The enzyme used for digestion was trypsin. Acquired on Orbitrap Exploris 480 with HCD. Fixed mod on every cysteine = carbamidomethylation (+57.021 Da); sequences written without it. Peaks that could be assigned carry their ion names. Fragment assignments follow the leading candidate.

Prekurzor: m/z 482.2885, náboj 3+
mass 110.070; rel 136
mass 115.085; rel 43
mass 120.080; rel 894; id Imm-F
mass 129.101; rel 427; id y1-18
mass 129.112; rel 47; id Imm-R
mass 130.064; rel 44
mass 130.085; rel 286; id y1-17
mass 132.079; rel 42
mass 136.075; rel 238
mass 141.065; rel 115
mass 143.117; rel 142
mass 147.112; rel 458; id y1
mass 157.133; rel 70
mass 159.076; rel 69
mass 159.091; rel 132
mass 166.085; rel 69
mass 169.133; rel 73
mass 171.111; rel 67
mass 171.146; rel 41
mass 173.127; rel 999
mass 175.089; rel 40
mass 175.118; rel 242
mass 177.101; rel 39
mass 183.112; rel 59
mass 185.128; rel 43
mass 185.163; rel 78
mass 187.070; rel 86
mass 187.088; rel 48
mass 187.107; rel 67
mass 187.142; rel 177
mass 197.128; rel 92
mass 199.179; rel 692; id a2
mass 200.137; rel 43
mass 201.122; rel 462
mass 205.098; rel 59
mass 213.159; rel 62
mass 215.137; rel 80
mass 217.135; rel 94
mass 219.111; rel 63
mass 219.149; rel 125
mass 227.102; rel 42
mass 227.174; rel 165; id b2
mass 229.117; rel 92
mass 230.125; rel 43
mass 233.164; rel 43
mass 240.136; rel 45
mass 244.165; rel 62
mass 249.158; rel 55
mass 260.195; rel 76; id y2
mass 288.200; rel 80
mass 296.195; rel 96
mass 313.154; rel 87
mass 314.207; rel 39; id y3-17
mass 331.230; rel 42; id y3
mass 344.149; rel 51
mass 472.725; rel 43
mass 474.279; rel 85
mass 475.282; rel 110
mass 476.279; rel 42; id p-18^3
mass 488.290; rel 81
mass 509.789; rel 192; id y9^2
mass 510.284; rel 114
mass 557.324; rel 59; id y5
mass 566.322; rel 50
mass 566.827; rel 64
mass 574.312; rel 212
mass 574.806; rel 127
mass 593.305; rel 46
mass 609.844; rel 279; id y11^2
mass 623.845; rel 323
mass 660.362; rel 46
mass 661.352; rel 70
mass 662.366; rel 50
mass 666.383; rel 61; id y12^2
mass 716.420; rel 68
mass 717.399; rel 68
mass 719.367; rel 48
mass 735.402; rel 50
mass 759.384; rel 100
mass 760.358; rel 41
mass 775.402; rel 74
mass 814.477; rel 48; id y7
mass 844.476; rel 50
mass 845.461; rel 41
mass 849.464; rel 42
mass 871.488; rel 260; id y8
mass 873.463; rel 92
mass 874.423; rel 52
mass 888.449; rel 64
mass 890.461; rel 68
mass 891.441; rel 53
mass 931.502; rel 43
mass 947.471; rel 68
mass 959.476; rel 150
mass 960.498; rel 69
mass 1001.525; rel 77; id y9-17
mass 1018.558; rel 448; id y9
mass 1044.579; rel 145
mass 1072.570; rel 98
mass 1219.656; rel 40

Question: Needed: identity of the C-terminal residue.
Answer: K, lysine.

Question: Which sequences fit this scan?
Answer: ILTVFGTRPEAIK
Reliability: 99%
Next best: none found

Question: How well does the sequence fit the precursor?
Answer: Computed m/z 482.2889, giving -0.9 ppm error.

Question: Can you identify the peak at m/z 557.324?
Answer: m/z 557.324 is identified as y5, representing the last 5 residues (PEAIK), charge 1+.